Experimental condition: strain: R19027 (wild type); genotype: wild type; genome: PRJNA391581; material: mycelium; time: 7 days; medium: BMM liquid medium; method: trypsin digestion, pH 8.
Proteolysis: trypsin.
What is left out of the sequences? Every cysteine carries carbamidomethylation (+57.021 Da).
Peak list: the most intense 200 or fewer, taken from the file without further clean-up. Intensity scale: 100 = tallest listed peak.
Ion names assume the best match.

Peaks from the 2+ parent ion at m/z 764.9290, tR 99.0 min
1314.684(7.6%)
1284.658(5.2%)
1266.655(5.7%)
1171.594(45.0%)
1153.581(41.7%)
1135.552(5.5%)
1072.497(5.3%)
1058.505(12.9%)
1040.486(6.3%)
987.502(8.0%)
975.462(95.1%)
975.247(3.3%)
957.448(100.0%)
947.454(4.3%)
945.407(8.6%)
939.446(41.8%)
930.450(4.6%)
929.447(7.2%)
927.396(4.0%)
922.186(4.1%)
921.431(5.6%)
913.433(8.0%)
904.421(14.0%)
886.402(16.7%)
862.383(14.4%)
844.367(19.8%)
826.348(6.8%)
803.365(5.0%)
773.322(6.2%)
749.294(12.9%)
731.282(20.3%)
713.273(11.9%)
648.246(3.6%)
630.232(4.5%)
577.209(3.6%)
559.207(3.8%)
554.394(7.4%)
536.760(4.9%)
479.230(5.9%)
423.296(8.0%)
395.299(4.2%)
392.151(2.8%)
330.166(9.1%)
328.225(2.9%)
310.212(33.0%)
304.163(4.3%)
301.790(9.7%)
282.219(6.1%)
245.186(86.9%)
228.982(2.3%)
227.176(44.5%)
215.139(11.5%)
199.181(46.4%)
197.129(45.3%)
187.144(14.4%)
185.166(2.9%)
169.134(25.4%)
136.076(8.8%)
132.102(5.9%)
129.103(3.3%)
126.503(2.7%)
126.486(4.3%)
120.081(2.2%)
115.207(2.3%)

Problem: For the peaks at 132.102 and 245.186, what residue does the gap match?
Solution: Gap: 113.084 | Match: leucine or isoleucine (L/I) | Residue mass: 113.084

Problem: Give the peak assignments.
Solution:
ion	m/z
y1 +L	132.102
y2 +L	245.186
y5 +PVI	554.394
b2 +LL	227.176
b3 +T	328.225
b8	803.365
b9 +T	904.421
b10 +A	975.462
b11 +P	1072.497
b12 +V	1171.594
b13 +I	1284.658
b3-H2O	310.212
b9-H2O	886.402
b10-H2O	957.448
b12-H2O	1153.581
b13-H2O	1266.655
a2	199.181
PV-CO internal	169.134
LT-CO internal	187.144
PV internal	197.129
LT internal	215.139
PVIL internal	423.296

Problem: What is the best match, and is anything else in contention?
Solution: {"LLTGTSDDTAPVILL": "99%"}

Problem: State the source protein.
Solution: Protein transport protein SEC31 (SMACR_06728, A0A8S8ZL78), residues 222 to 236.

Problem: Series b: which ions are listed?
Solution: b2, b3, b8, b9, b10, b11, b12 and b13.